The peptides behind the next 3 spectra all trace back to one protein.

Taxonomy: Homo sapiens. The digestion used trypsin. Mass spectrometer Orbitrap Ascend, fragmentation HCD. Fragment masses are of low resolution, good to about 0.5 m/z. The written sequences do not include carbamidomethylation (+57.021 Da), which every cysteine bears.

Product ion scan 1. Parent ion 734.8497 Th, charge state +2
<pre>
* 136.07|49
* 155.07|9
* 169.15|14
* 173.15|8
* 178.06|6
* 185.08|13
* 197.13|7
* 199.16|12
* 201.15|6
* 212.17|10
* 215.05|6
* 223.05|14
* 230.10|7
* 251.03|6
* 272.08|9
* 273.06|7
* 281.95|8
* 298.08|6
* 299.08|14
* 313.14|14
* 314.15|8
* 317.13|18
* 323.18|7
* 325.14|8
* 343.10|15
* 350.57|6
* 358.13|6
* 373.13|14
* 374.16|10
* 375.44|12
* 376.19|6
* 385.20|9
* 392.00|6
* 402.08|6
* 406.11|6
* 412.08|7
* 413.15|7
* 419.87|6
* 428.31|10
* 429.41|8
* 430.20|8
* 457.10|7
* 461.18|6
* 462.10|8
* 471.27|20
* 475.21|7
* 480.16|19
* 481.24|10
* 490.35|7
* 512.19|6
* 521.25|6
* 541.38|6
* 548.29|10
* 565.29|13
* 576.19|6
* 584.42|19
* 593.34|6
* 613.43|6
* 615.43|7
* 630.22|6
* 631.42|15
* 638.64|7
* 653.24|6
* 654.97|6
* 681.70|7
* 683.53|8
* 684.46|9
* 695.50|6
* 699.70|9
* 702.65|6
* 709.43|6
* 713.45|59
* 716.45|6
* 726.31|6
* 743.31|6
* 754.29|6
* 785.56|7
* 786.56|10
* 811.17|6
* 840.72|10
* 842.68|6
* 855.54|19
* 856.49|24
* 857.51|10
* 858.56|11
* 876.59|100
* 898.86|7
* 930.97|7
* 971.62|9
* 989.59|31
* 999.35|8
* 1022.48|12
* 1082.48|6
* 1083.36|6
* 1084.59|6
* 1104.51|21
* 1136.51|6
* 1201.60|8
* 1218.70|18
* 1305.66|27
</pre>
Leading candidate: YSNDLYELQASR(+10) (99%)
Peak labels:
876.59,y7
713.45,y6
989.59,y8
1305.66,y11
1104.51,y9
471.27,y4
480.16,b4
584.42,y5
1218.70,y10
343.10,y3
223.05,a2
565.29,a5
185.08,y1
858.56,y7-H2O
971.62,y8-H2O
272.08,y2
462.10,b4-H2O
325.14,y3-H2O
1201.60,y10-NH3
576.19,b5-NH3
251.03,b2
593.34,b5
695.50,y6-H2O

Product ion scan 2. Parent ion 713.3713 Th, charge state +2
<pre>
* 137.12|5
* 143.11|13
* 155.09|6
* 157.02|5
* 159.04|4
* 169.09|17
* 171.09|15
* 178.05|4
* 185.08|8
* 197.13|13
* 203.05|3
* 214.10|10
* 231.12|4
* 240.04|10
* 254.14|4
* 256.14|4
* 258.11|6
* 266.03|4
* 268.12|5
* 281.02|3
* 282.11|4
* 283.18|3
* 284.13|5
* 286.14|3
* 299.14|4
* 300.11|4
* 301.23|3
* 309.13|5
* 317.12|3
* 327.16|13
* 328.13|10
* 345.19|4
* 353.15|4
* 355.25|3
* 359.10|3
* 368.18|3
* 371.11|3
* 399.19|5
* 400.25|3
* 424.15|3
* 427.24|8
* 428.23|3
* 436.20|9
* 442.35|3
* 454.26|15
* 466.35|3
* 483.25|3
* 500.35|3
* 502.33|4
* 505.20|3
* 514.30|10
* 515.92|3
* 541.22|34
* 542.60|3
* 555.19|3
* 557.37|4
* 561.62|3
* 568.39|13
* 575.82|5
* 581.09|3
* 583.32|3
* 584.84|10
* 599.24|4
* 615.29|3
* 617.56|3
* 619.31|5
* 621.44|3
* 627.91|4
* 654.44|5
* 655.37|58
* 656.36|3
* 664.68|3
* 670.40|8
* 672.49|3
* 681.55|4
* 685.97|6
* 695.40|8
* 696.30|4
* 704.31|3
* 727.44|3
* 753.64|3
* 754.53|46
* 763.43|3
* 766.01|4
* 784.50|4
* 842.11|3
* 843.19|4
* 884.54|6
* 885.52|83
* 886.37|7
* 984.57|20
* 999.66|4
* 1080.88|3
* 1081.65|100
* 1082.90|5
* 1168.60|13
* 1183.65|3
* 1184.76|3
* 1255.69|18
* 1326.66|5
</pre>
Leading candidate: VASSPVMVSNPATR(+10) (99%)
Peak labels:
1081.65,y10
885.52,y8
655.37,y6
754.53,y7
541.22,b6 or y10++
984.57,y9
1255.69,y12
454.26,y4
171.09,b2
1168.60,y11
327.16,b4-H2O
143.11,a2
568.39,y5
240.04,b3-H2O
584.84,y11++
436.20,y4-H2O
185.08,y1
886.37,y8 13C
258.11,b3
654.44,b7-H2O
1326.66,y13
345.19,b4
286.14,y2
672.49,b7
317.12,a4
656.36,y6 13C
442.35,b5

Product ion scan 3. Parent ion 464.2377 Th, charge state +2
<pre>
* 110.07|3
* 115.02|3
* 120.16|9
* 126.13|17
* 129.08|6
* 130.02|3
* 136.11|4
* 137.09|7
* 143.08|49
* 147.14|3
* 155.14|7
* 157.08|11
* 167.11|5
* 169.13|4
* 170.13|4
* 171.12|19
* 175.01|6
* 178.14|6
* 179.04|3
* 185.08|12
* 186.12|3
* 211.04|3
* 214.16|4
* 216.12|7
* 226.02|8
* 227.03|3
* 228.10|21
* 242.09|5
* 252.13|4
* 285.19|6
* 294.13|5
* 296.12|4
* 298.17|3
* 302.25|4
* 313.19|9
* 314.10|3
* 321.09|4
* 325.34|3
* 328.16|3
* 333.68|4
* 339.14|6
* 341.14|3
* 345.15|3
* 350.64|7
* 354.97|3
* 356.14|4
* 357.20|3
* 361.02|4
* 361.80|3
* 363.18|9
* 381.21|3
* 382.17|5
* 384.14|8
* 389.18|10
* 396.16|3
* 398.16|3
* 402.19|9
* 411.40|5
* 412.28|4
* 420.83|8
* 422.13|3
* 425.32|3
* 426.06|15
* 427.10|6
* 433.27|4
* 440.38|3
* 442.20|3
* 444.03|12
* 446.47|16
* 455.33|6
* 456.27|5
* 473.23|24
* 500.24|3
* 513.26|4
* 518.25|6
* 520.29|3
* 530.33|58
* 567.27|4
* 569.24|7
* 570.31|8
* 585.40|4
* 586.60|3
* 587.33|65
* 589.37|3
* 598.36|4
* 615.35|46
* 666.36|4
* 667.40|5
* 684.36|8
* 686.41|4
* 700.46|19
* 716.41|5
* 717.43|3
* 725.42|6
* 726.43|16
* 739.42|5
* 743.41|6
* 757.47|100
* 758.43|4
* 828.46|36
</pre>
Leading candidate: VAGINACGR(+10) (99%)
Peak labels:
757.47,y7
587.33,y5
143.08,a2
828.46,y8
473.23,y4
228.10,b3
171.12,b2
700.46,y6
726.43,b8-NH3
185.08,y1
402.19,y3
313.19,a4
570.31,y5-NH3
725.42,b8-H2O
743.41,b8
242.09,y2
758.43,y7 13C
686.41,b7
341.14,b4

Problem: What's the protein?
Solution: Host cell factor 1 (HCFC1, P51610).